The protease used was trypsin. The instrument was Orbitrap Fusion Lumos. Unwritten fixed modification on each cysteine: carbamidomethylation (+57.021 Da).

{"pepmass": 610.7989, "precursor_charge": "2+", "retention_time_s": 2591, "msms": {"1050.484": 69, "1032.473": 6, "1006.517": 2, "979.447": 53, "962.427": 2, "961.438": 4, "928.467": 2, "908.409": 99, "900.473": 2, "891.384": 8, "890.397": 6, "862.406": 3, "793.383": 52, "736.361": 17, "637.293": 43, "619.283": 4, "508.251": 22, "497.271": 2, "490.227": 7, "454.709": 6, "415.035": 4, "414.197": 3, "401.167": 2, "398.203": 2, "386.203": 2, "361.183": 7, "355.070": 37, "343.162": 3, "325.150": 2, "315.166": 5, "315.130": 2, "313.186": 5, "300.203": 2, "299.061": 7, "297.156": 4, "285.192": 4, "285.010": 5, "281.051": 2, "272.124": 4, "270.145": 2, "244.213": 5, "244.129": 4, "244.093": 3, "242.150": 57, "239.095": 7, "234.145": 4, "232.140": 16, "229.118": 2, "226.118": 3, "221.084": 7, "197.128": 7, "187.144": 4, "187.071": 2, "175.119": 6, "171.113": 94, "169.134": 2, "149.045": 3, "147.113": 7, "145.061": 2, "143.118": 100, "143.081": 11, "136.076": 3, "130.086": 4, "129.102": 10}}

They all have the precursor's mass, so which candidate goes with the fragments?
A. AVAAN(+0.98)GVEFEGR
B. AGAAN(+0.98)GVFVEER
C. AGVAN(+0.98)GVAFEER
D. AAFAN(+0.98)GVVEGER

A, that is, AVAAN(+0.98)GVEFEGR. Match counts for b and y ions: 15 for A, 1 for B, 2 for C and 4 for D.

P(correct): 99%
Labelled peaks: y1 at 175.119, y2 at 232.140, y3 at 361.183, y4 at 508.251, y5 at 637.293, y6 at 736.361, y7 at 793.383, y8 at 908.409, y8(2+) at 454.709, y9 at 979.447, y9(2+) at 490.227, y10 at 1050.484, b2 at 171.113, b3 at 242.150, b4 at 313.186, y5-18 at 619.283, y8-18 at 890.397, y8-17 at 891.384, y9-18 at 961.438, y9-17 at 962.427, y10-18 at 1032.473, a2 at 143.118, a4 at 285.192, int(AA) at 143.081, int(AN(+0.98)) at 187.071, int(VE) at 229.118, int(AN(+0.98)G) at 244.093, int(N(+0.98)GV) at 272.124, int(AAN(+0.98)G) at 315.130, int(AN(+0.98)GV) at 343.162, int(N(+0.98)GVE) at 401.167